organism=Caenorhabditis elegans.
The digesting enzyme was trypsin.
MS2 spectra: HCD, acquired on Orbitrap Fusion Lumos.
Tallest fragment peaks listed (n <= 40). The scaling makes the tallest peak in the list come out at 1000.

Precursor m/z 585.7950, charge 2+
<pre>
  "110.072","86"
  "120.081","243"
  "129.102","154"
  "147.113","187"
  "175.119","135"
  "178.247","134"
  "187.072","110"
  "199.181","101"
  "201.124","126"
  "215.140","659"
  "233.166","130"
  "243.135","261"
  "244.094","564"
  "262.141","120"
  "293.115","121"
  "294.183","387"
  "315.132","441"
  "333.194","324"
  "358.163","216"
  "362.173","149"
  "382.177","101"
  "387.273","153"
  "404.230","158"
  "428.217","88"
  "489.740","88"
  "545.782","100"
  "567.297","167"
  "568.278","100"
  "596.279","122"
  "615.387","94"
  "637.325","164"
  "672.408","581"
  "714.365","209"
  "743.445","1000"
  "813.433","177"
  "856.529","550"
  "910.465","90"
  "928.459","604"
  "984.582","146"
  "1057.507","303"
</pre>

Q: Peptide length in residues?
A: Number of residues: 9.

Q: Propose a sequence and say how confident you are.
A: LEDVFYAWK - 99%

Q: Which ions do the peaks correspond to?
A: 215.140 [a2], 928.459 [y7], 333.194 [y2], 1057.507 [y8], 243.135 [b2], 120.081 [imm F], 358.163 [b3], 714.365 [y5], 147.113 [y1], 813.433 [y6], 567.297 [y4], 404.230 [y3], 129.102 [y1-H2O], 362.173 [int DVF], 382.177 [int FYA]

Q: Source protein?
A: Sugar phosphate transporter domain-containing protein (C29H12.2, Q18315), residues 255 to 263.

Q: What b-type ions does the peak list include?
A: b2 and b3.

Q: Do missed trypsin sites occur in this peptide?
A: The peptide contains none.

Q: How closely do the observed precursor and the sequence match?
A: Calc. m/z 585.7951, error -0.2 ppm.